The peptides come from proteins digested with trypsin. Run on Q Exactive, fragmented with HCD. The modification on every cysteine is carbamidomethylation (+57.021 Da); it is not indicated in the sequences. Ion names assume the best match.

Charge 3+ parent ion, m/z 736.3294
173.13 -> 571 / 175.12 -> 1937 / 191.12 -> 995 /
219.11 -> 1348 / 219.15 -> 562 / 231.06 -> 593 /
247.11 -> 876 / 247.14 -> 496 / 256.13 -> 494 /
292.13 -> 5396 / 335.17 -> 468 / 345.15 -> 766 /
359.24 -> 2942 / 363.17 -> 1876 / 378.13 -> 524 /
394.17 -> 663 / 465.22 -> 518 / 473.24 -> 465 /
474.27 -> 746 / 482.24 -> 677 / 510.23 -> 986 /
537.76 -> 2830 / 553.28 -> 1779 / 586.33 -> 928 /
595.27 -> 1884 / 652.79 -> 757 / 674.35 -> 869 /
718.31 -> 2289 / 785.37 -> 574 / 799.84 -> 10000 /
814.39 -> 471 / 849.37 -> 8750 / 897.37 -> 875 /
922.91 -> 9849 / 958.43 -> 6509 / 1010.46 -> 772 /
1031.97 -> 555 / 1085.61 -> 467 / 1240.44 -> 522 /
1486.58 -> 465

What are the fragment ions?
y(13)++	799.84
y(15)++	922.91
y(14)++	849.37
y(16)++	958.43
b(3)	292.13
y(3)	359.24
y(9)++	537.76
y(12)++	718.31
y(1)	175.12
y(10)++	595.27
b(4)	363.17
int. FA	219.11
int. FA-CO	191.12
b(5)	510.23
y(6)	674.35
b(4)-H2O	345.15
y(11)++	652.79
y(4)	474.27
a(5)	482.24
int. DD	231.06
int. FV-CO	219.15
y(17)++	1031.97
int. FV	247.14
a(4)	335.17
y(8)++	473.24

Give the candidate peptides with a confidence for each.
{"SGFAFVYMDDERDAEDAIR": "high, 99%"}

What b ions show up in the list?
b3, b4 and b5.

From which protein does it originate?
Serine/arginine-rich splicing factor RS31-like isoform X1 (LOC104215740, A0A1U7VPW1, Nicotiana sylvestris), residues 35 to 53 (other genes whose proteins hold it: 2).